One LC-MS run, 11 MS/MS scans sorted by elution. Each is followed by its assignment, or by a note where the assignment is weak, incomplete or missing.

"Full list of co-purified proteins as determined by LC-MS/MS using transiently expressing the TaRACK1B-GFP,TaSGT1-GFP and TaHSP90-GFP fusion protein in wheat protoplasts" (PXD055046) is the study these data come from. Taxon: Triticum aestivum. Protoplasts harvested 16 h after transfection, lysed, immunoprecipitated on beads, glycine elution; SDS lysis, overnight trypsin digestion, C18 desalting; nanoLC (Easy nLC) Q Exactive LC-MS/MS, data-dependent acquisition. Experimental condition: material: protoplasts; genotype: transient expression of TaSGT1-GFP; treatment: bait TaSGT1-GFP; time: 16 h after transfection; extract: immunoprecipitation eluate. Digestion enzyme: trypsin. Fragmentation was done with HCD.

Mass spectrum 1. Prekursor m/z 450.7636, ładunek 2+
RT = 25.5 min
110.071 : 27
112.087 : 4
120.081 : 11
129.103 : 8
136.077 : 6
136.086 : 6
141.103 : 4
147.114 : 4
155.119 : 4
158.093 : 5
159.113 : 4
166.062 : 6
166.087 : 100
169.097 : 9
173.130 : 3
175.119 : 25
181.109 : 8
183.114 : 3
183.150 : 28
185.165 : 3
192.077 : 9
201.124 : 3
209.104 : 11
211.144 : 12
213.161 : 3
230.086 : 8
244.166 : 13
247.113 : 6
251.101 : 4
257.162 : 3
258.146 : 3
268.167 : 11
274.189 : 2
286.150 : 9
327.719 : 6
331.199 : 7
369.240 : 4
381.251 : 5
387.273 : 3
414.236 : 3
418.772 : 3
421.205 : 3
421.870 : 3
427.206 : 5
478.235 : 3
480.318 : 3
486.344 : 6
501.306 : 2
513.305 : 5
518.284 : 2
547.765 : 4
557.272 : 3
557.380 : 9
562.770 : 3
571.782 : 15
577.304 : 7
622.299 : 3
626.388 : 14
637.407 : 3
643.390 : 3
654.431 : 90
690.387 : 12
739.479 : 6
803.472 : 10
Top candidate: PLIVM[+15.9949]SPK [0.98]
Modified residues: oxidation on M5
Calculated mass: 899.5150 Da
Observed mass: 899.513 Da
Interpreted peaks: y1 at 147.114; y2 at 244.166; y3 at 331.199; y4 at 478.235; y5 at 577.304; y6 at 690.387; y7 at 803.472; b2 at 211.144; y1-H2O at 129.103; y4-CH4SO at 414.236; y5-CH4SO at 513.305; y6-CH4SO at 626.388; y7-CH4SO at 739.479; a2 at 183.150

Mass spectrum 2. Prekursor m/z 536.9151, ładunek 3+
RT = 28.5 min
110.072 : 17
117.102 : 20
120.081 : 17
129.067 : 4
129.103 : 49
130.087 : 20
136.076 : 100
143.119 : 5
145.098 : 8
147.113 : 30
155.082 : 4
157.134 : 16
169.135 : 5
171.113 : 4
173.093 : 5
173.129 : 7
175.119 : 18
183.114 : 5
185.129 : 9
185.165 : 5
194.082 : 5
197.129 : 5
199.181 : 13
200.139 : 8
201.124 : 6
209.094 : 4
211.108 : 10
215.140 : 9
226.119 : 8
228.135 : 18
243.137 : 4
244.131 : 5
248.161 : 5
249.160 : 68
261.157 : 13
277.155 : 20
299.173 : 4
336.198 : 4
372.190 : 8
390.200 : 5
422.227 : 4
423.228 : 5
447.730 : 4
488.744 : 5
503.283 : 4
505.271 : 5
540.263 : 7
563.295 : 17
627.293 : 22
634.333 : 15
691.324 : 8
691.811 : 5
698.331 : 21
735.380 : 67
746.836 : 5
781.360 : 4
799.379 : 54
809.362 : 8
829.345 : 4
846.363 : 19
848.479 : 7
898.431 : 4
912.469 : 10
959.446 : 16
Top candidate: VQALEEANNDLENK with a sodium ion in place of a proton (+21.982 Da) (unlocalised) [0.40]
Observed mass: 1607.723 Da
Interpreted peaks: y1 at 147.113; y2 at 261.157; y3 at 390.200; y4 at 503.283; y12^2 at 691.324; b2 at 228.135; b3 at 299.173; y1-H2O at 129.103; y1-NH3 at 130.087; y2-NH3 at 244.131; y3-H2O at 372.190; y4-H2O^2 at 243.137; y13-NH3^2 at 746.836; b2-NH3 at 211.108; a2 at 200.139

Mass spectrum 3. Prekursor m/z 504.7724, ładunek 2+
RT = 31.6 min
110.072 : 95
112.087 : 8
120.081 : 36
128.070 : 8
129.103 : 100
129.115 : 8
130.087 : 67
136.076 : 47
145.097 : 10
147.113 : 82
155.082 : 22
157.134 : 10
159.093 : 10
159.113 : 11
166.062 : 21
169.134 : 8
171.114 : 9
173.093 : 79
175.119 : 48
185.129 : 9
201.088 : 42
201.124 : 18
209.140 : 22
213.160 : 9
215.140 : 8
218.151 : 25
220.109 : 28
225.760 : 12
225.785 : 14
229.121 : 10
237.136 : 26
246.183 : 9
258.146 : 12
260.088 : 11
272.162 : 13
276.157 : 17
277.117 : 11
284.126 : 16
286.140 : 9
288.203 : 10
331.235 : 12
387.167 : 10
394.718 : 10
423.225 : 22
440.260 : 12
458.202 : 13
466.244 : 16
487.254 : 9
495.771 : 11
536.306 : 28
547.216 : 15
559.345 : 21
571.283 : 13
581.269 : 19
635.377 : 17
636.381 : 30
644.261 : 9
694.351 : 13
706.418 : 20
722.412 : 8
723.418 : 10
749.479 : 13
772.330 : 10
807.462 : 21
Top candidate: AETAVLFEK selected as M+1 [0.99]
Modified residues: none
Calculated mass: 1006.5335 Da
Observed mass: 1007.530 Da (M+1 peak)
Interpreted peaks: y1 at 147.113; y2 at 276.157; y3 at 423.225; y4 at 536.306; y5 at 635.377; y6 at 706.418; y7 at 807.462; b2 at 201.088; y1-H2O at 129.103; y1-NH3 at 130.087; y2-H2O at 258.146; b3-H2O at 284.126; a2 at 173.093; int TAV at 272.162; immonium F at 120.081; y5 13C at 636.381

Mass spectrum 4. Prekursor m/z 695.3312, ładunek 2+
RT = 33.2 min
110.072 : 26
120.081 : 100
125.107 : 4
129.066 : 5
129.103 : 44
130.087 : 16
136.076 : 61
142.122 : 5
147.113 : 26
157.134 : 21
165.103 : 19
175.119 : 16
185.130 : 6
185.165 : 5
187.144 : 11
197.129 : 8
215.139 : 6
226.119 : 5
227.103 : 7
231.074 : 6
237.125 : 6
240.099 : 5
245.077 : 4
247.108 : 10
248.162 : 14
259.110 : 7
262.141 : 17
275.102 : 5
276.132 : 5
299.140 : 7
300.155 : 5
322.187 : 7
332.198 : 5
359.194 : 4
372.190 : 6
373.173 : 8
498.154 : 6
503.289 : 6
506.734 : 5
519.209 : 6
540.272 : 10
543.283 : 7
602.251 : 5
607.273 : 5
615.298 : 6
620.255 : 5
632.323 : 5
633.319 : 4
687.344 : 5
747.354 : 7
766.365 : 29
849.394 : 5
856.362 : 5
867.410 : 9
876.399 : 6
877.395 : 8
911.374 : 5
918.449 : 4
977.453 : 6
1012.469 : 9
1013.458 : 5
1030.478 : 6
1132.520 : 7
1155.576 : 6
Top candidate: not identified
Observed mass: 1388.648 Da

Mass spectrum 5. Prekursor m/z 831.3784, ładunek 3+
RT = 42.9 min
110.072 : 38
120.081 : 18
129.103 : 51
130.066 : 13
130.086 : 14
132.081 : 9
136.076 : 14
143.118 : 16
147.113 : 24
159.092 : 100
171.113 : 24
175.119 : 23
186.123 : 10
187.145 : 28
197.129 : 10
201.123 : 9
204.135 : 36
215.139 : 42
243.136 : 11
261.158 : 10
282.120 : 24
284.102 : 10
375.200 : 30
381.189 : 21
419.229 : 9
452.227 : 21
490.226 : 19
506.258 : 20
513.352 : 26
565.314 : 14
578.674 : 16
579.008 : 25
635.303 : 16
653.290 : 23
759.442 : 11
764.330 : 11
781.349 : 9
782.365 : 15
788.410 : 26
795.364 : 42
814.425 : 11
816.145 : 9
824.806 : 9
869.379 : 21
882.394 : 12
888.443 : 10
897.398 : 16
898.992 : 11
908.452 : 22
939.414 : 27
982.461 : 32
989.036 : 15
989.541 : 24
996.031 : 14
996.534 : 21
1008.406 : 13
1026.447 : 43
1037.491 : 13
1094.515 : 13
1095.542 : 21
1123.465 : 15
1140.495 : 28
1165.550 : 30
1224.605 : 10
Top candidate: EIET[-18.0106]YHNLLEGGQEDFESSGAGK [0.55]; or EIE[-18.0106]TYHNLLEGGQEDFESSGAGK [0.25]
Observed mass: 2491.113 Da
Interpreted peaks for the leading candidate: y1 at 147.113; y2 at 204.135; y5 at 419.229; y6 at 506.258; y7 at 635.303; y8 at 782.365; y9 at 897.398; y10 at 1026.447; b2 at 243.136; b7 at 869.379; b8 at 982.461; b9 at 1095.542; b10 at 1224.605; y1-H2O at 129.103; y1-NH3 at 130.086; y2-H2O at 186.123; a2 at 215.139; immonium H at 110.072; immonium F at 120.081; immonium Y at 136.076

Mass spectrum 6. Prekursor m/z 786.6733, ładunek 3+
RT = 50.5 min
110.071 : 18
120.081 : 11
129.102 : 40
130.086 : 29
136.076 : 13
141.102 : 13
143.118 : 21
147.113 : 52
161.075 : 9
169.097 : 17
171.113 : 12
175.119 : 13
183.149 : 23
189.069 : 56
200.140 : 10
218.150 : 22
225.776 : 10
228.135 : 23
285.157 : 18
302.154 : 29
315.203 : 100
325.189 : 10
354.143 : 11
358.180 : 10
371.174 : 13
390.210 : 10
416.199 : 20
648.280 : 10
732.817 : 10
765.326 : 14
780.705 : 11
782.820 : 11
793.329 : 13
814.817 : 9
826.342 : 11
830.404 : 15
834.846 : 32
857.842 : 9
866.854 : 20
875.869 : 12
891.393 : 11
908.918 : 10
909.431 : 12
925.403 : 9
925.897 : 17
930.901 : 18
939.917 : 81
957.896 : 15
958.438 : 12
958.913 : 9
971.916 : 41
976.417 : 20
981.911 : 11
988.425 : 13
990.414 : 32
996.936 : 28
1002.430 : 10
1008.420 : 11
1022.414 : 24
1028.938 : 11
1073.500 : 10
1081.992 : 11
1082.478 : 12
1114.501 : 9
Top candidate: MGINPIM[+15.9949]MSAGELESGNAGEPAK with a calcium ion in place of two protons (+37.947 Da) (unlocalised) [0.25]; or MGINPIMM[+15.9949]SAGELESGNAGEPAK + a calcium ion in place of two protons (+37.947 Da) (site open) [0.15]
Observed mass: 2356.998 Da
Interpreted peaks for the leading candidate: y1 at 147.113; y2 at 218.150; y3 at 315.203; y9 at 830.404; y16^2 at 793.329; y17^2 at 866.854; y19^2 at 971.916; y20^2 at 1028.938; b2 at 189.069; b3 at 302.154; b4 at 416.199; y1-H2O at 129.102; y1-NH3 at 130.086; y2-H2O at 200.140; y17-CH4SO^2 at 834.846; y17-H2O^2 at 857.842; y19-CH4SO^2 at 939.917; y20-CH4SO^2 at 996.936; a2 at 161.075; int GIN at 285.157; int INP at 325.189; int PIM[+15.9949] at 358.180

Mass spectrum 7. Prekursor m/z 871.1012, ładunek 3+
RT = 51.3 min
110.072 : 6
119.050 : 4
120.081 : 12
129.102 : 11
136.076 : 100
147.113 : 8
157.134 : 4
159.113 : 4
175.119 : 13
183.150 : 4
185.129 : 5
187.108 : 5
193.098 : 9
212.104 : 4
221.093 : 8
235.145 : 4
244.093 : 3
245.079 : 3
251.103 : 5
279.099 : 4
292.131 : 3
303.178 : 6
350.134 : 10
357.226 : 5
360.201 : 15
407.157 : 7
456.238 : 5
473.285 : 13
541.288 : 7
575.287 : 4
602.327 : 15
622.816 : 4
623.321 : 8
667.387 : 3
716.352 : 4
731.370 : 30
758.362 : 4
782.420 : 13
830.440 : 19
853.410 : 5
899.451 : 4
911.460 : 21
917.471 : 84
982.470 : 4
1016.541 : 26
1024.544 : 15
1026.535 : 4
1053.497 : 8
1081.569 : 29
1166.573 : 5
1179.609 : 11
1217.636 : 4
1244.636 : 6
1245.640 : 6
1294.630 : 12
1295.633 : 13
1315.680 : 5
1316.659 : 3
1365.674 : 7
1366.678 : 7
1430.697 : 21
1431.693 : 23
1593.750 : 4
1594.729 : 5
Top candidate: LSRPNVDELGYADYVSVEEIGGAR selected as M+2 [0.99]
Modified residues: none
Calculated mass: 2608.2769 Da
Protein: CCT-theta (A0A3B6JGQ8)
Observed mass: 2610.282 Da (M+2 peak)
Interpreted peaks: y1 at 175.119; y3 at 303.178; y4 at 360.201; y5 at 473.285; y6 at 602.327; y7 at 731.370; y8 at 830.440; y9 at 917.471; y10 at 1016.541; y11 at 1179.609; y12 at 1294.630; y13 at 1365.674; b3 at 357.226; b6 at 667.387; b7 at 782.420; b8 at 911.460; b8^2 at 456.238; b9 at 1024.544; b10 at 1081.569; b10^2 at 541.288; b11 at 1244.636; b11^2 at 622.816; b12 at 1315.680; b13 at 1430.697; b14 at 1593.750; y9-H2O at 899.451; int VS-CO at 159.113; int VS at 187.108; int GY-CO at 193.098; int PN at 212.104; int GY at 221.093; int DE at 245.079; int DY-CO at 251.103; int DY at 279.099; int GYA at 292.131; int YAD at 350.134; int GYAD at 407.157; immonium Y at 136.076; b11^2 13C at 623.321; b11 13C at 1245.640; y12 13C at 1295.633; y13 13C at 1366.678; b13 13C at 1431.693

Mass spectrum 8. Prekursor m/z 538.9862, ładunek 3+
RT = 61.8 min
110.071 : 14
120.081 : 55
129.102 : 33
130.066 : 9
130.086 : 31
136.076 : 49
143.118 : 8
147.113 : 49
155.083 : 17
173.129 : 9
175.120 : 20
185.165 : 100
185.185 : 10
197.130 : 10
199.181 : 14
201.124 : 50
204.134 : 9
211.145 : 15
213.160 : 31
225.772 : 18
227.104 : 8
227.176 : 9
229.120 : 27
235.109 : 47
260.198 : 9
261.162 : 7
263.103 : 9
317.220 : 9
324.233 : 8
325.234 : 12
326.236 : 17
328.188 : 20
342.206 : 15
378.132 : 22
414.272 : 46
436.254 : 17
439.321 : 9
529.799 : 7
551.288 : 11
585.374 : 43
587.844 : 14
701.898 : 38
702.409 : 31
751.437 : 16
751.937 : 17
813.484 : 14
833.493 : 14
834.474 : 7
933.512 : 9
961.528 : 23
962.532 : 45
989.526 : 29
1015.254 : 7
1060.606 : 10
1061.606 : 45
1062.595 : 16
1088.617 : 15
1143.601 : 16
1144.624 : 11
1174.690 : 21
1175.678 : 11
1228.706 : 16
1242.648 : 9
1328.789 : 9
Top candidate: IVDILVEQGIVPGIK and a sodium ion in place of a proton (+21.982 Da), position not fixed by the fragments [0.90]
Observed mass: 1613.937 Da
Interpreted peaks: y1 at 147.113; y2 at 260.198; y3 at 317.220; y4 at 414.272; y9 at 962.532; y10 at 1061.606; y11 at 1174.690; y11^2 at 587.844; y13^2 at 701.898; y14^2 at 751.437; b2 at 213.160; b3 at 328.188; b9 at 989.526; y1-H2O at 129.102; y1-NH3 at 130.086; a2 at 185.165; int DIL at 342.206; y14^2 13C at 751.937

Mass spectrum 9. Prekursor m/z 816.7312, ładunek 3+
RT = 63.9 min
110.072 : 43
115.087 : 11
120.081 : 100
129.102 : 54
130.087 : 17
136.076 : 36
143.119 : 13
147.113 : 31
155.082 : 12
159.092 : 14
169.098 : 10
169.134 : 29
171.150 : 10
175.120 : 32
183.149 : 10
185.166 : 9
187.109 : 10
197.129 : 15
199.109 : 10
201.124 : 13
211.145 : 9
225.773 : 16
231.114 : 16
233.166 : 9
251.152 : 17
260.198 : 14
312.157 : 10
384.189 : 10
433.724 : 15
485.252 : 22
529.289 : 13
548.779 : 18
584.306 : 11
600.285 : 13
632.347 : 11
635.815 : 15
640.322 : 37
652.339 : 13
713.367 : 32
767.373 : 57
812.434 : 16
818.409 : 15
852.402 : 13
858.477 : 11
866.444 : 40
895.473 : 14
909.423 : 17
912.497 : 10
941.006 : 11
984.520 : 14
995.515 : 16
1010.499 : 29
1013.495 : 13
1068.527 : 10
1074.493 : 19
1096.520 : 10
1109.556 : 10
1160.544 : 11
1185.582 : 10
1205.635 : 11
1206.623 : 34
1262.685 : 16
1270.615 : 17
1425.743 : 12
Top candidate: LFNHQPN[+0.9840]GPATPVDM[+15.9949]VLDYFR [0.90]
Modified residues: deamidation on N7 and oxidation on M15
Calculated mass: 2447.1580 Da
Observed mass: 2447.172 Da
Interpreted peaks: y1 at 175.120; y3 at 485.252; y4 at 600.285; y5 at 713.367; y6 at 812.434; y8 at 1074.493; y10 at 1270.615; y10^2 at 635.815; b5 at 640.322; b7 at 852.402; b8 at 909.423; y7-CH4SO at 895.473; y8-CH4SO at 1010.499; y10-CH4SO at 1206.623; b5-NH3^2 at 312.157; b11-H2O at 1160.544; a2 at 233.166; immonium H at 110.072; immonium F at 120.081; immonium Y at 136.076

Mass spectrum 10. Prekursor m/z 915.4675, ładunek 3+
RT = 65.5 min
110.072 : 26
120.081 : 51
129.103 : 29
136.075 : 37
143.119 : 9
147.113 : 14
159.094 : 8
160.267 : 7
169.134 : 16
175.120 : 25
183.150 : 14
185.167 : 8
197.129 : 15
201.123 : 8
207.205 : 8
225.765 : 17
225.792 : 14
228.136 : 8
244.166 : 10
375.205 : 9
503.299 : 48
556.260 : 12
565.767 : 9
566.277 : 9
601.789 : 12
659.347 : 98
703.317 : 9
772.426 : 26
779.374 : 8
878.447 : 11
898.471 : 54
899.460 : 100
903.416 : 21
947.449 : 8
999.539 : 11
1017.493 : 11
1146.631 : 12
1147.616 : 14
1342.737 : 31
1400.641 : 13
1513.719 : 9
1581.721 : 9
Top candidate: AFHEAFAELGGAAGAPVFNLIPVSGSGR selected as M+2 [0.50]; or AFHEAFAELGGAAGAPVFN[+0.9840]LIPVSGSGR selected as M+1 [0.40]
Protein: Diphthine--ammonia ligase (LOC123139472, A0A3B6PSD7)
Observed mass: 2743.381 Da (M+2 peak)
Interpreted peaks for the leading candidate: y1 at 175.120; y7 at 659.347; y8 at 772.426; y10 at 999.539; y11 at 1146.631; y13 at 1342.737; b5 at 556.260; b6 at 703.317; b8 at 903.416; b11^2 at 565.767; b15 at 1400.641; int LGG at 228.136; int FNL at 375.205; immonium H at 110.072; immonium F at 120.081

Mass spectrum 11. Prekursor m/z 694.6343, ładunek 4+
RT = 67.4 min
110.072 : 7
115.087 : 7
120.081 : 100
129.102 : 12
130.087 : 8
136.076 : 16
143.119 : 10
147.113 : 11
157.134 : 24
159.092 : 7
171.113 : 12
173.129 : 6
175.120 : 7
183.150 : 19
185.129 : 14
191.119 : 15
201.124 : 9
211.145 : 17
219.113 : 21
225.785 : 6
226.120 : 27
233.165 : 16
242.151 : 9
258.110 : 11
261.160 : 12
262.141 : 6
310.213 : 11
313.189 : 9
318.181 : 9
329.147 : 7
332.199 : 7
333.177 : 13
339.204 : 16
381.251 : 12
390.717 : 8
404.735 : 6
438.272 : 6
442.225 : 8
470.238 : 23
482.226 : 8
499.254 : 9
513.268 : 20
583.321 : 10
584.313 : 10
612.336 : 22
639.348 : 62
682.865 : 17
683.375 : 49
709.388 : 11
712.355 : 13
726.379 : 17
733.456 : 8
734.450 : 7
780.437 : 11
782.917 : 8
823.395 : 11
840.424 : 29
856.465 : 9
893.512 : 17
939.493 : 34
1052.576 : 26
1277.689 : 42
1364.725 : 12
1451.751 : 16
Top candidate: ALQEAVAPIVAFLSSPQLVQELHADK selected as M+1 [0.99]
Modified residues: none
Calculated mass: 2773.5014 Da
Observed mass: 2774.508 Da (M+1 peak)
Interpreted peaks: y1 at 147.113; y2 at 262.141; y3 at 333.177; y4 at 470.238; y5 at 583.321; y7 at 840.424; y8 at 939.493; y9 at 1052.576; y11 at 1277.689; y11^2 at 639.348; y12 at 1364.725; y12^2 at 682.865; y13 at 1451.751; y13^2 at 726.379; y14^2 at 782.917; y15^2 at 856.465; b2 at 185.129; b3 at 313.189; b5 at 513.268; b6 at 612.336; b7 at 683.375; b9 at 893.512; y1-H2O at 129.102; y1-NH3 at 130.087; y7-NH3 at 823.395; a2 at 157.134; int AV-CO at 143.119; int AV at 171.113; int LS-CO at 173.129; int PI-CO at 183.150; int AF-CO at 191.119; int LS at 201.124; int PI at 211.145; int AF at 219.113; int PQ at 226.120; int FL-CO at 233.165; int LQ at 242.151; int QE at 258.110; int FL at 261.160; int PIV at 310.213; int VAF at 318.181; int QEA at 329.147; int AFL at 332.199; int PQL at 339.204; int VAPI at 381.251; int PQLV at 438.272; immonium H at 110.072; immonium F at 120.081